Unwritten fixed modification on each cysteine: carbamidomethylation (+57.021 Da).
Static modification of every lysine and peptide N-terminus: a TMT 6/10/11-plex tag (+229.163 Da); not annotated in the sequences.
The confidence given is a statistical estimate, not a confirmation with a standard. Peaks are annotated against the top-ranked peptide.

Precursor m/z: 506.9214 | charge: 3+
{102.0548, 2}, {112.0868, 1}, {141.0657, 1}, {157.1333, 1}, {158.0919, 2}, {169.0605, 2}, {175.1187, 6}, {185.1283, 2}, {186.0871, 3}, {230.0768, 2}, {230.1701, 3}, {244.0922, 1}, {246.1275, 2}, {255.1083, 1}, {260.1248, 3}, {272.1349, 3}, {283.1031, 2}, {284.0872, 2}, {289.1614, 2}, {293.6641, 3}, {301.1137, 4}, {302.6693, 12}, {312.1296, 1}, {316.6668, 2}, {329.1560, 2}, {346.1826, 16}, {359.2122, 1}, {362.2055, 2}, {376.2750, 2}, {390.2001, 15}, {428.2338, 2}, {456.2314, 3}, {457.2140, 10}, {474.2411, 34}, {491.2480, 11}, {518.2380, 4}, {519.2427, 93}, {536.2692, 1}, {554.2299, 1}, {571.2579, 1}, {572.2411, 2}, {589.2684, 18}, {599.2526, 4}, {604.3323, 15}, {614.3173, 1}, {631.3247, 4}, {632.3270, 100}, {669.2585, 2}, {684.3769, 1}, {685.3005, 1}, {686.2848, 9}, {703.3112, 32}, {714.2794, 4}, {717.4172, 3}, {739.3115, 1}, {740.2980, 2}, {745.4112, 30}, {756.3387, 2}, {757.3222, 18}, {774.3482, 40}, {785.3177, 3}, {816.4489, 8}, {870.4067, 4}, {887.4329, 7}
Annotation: 175.1187 -> y1 +R, 289.1614 -> y2 +N, 346.1826 -> y3 +G, 474.2411 -> y4 +Q, 589.2684 -> y5 +D, 703.3112 -> y6 +N, 774.3482 -> y7 +A, 887.4329 -> y8 +I, 390.2001 -> b1 +C, 519.2427 -> b2 +E, 632.3270 -> b3 +I, 745.4112 -> b4 +I, 816.4489 -> b5 +A, 158.0919 -> y1-17, 272.1349 -> y2-17, 329.1560 -> y3-17, 456.2314 -> y4-18, 457.2140 -> y4-17, 571.2579 -> y5-18, 572.2411 -> y5-17, 685.3005 -> y6-18, 686.2848 -> y6-17, 756.3387 -> y7-18, 757.3222 -> y7-17, 870.4067 -> y8-17, 614.3173 -> b3-18, 362.2055 -> a1, 491.2480 -> a2, 604.3323 -> a3, 717.4172 -> a4, 157.1333 -> internal IA-28, 185.1283 -> internal IA, 186.0871 -> internal AN, 230.0768 -> internal ND, 244.0922 -> internal DQ, 301.1137 -> internal AND, 102.0548 -> immonium E, 112.0868 -> immonium R-17, 230.1701 -> whole tag
Interpretation: CEIIANDQGNR, almost certain
Mass error: -2.3 ppm
Explained intensity: 89%
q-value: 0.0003
From protein: Heat shock protein 70-like protein (CTHT_0007430, G0RYP6)
Protein positions: 24-34
Measured neutral mass: 1517.742 Da

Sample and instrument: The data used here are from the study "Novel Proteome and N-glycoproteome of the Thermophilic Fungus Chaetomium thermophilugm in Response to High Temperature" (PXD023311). organism=Thermochaetoides thermophila. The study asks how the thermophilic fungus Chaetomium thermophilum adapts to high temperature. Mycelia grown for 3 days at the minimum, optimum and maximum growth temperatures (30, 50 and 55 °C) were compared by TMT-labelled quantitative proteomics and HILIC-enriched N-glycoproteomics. The sample: strain: CGMCC 3.17990; material: mycelium; medium: CCM medium; time: 3 days growth; temperature: 30, 50 and 55 °C mixed in one TMT set; fraction: 7. Protein digestion was performed with trypsin. MS/MS on Q Exactive Plus, fragmentation by HCD.